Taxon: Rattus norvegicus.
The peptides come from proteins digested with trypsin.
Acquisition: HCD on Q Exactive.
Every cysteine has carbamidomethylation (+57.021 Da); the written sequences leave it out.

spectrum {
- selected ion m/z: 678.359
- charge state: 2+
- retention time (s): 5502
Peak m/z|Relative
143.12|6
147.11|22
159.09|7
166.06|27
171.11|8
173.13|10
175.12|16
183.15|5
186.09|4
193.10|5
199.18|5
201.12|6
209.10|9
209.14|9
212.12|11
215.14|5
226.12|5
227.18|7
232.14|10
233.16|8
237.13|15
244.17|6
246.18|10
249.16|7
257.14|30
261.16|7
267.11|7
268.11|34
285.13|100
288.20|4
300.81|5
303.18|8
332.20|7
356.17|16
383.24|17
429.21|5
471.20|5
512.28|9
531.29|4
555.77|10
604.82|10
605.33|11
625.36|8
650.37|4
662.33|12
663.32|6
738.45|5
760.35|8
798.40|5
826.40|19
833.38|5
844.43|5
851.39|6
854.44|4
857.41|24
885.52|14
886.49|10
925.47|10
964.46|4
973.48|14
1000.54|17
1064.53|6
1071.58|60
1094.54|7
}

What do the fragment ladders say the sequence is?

The precursor at m/z 678.359, charge 2+, has a neutral mass of 1354.703 Da.

The y series goes from the C-terminus, and its starting value is water plus a proton (19.018):
y1 147.11: +128.09 = K
y2 246.18: +99.07 = V
y3 383.24: +137.06 = H
y4 512.28: +129.04 = E
y5 625.36: +113.08 = L/I
y6 738.45: +113.09 = L/I
y7 885.52: +147.07 = F
y8 1000.54: +115.02 = D
y9 1071.58: +71.04 = A
What is left from the last y ion to MH+: 284.13 = a gap, perhaps F + H

Stepping through the b ions from the N-terminus, beginning from a proton (1.007):
b2 285.13: +284.12 = a gap, perhaps F + H
b3 356.17: +71.04 = A
b4 471.20: +115.03 = D
b 844.43: +373.23 = an unread stretch
b 973.48: +129.05 = E
What remains between the final b ion and the whole peptide (MH+, less water)? 364.22 = an unread stretch

These steps get as far as [284.12 Da]ADFLLEHVK, leaving the gaps open. Any L could be I.

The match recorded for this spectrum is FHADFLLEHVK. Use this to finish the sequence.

Gap 284.12 -> FH (284.127)
Whole peptide: calculated 1354.703 Da, measured 1354.703.

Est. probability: 99%
Fragment annotation: y1 (147.11), y2 (246.18), y3 (383.24), y4 (512.28), y5 (625.36), y6 (738.45), y7 (885.52), y8 (1000.54), y9 (1071.58), y10^2+ (604.82), b2 (285.13), b3 (356.17), b4 (471.20), b7 (844.43), b8 (973.48), b9^2+ (555.77), a2 (257.14), internal-LL-CO (199.18), internal-HA (209.10), internal-HV-CO (209.14), internal-LL (227.18), internal-FL-CO (233.16), internal-HV (237.13), internal-FL (261.16), internal-EH (267.11), y10^2+ isotope (605.33)